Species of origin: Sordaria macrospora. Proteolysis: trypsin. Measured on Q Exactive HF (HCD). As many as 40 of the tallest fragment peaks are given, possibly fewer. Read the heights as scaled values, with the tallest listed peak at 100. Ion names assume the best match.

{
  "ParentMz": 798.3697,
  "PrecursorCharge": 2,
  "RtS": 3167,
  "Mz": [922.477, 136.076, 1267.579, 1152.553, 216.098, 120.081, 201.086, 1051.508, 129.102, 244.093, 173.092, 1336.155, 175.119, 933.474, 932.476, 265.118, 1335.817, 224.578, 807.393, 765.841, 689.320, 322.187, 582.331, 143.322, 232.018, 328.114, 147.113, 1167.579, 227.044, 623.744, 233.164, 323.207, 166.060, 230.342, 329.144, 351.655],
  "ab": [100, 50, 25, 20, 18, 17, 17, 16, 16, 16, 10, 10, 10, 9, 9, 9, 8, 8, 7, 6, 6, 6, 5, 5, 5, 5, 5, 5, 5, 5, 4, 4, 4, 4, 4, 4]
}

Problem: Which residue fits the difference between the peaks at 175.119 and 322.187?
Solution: A gap of 147.068 fits phenylalanine (F), residue mass 147.068.

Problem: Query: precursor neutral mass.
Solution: 1594.725 Da, i.e. (m/z − 1.00728) × 2.

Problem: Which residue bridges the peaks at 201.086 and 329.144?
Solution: Spacing 128.058 -> glutamine (Q), residue mass 128.059.

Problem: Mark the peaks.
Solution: 175.119 = y1 +R, 322.187 = y2 +F, 582.331 = y4 +LF, 922.477 = y7 +PNE, 1051.508 = y8 +E, 1152.553 = y9 +T, 1267.579 = y10 +D, 201.086 = b2 +AE, 329.144 = b3 +Q, 689.320 = y11-H2O 2+, 173.092 = a2, 216.098 = int QD-CO, 244.093 = int QD, 120.081 = imm F

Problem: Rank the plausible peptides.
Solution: {"AEQDTEPNELFFR": "secure"}